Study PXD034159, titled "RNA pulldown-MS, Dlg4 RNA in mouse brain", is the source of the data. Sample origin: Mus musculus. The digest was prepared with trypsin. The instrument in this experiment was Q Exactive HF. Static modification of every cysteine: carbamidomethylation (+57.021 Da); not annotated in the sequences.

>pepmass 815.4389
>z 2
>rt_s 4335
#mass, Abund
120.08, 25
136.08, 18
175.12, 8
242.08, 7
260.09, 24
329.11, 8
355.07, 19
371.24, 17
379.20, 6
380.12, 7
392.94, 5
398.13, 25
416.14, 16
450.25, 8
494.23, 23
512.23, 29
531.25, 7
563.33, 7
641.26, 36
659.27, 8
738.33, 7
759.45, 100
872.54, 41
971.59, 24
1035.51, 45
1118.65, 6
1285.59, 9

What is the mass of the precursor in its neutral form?
A neutral mass of 1628.863 Da follows from (m/z − 1.00728) × 2.

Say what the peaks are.
175.12 y1, 450.25 y3, 563.33 y4, 759.45 y6, 872.54 y7, 971.59 y8, 512.23 b5, 659.27 b6, 494.23 b5-H2O, 641.26 b6-H2O, 120.08 Imm-F

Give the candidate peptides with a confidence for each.
(pyro)-QLADTM(ox)VLPVIQFR
Certainty: very strong, 99%

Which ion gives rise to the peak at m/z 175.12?
That peak, m/z 175.12, is y1: the last residue (R), charge 1+.

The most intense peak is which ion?
m/z 759.45 corresponds to y6, i.e. the last 6 residues (PVIQFR), charge 1+.

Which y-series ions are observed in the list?
y1, y3, y4, y6, y7 and y8.